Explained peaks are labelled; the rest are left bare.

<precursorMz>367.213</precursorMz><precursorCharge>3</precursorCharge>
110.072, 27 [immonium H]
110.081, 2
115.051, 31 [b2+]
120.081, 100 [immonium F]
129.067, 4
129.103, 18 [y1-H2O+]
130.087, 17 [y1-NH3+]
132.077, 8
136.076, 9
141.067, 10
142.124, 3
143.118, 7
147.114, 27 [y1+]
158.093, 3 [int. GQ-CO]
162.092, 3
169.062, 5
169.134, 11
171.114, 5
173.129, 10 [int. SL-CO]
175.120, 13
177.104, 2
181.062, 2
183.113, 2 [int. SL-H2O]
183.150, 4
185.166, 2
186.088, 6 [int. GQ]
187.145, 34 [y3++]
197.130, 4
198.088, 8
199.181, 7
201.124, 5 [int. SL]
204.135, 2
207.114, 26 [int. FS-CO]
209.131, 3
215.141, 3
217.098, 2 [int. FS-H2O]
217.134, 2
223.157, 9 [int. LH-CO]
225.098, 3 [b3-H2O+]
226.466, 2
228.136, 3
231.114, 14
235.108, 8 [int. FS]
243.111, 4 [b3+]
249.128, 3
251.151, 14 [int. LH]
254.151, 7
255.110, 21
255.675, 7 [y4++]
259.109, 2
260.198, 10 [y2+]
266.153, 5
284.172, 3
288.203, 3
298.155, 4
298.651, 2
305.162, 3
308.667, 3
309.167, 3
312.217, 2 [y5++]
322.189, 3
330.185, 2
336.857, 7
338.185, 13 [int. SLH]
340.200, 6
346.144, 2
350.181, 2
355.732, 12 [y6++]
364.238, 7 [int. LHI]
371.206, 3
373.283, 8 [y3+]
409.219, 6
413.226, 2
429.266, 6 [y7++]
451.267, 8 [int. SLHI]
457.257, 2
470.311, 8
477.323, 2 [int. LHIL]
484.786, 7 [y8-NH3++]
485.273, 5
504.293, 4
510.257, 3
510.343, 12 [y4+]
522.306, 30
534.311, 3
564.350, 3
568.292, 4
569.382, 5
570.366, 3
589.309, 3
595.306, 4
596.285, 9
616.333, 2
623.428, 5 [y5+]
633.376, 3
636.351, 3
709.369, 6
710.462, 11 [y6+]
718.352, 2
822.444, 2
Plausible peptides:
  GGQFSLHILK (99%)
Chemical formula: C51H82N14O13; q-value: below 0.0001; Residues the ladder does not order: none

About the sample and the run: Protease: trypsin. MS/MS fragmentation: HCD.